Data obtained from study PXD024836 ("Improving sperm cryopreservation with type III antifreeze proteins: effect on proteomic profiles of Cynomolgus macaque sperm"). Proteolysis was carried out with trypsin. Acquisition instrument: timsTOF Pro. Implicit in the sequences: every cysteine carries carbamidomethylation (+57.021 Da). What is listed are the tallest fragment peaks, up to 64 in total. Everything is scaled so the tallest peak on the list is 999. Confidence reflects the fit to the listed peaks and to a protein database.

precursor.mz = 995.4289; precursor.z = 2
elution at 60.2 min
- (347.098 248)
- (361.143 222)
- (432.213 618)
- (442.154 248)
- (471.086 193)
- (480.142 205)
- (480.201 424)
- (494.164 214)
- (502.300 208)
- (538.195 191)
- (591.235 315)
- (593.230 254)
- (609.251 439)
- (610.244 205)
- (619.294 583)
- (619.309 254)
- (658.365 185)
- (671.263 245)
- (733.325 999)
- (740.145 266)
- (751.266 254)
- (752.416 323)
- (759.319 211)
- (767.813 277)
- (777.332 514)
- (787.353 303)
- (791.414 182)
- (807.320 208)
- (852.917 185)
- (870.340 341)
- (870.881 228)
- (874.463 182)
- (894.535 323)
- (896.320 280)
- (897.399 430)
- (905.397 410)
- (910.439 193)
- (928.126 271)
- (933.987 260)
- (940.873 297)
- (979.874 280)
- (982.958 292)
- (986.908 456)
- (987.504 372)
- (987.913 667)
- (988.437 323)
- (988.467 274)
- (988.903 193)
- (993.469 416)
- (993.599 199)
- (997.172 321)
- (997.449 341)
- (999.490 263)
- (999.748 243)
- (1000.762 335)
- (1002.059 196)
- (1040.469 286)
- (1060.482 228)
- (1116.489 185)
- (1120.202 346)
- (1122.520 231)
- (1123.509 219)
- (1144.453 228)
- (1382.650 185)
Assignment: YSQTECVEFLDWADAR, probability 90%
PTMs: only the fixed ones
Elemental formula: C87H124N22O30S
Calculated monoisotopic mass: 1988.8574 Da
Precursor mass error: -7.1 ppm
Explained intensity: 26%
Residues whose order the peaks leave open: Y1-T4, C6-V7, D11-W12, A13-R16
Peak annotations: 733.325 y(6) | 432.213 y(4) | 986.908 precursor-NH3(2+) | 609.251 b(5) | 480.201 b(4) | 993.469 y(8) | 905.397 y(15)-NH3(2+) | 591.235 b(5)-H2O | 751.266 b(6)-H2O | 1122.520 y(9) | 1144.453 b(9) | 361.143 b(3)-H2O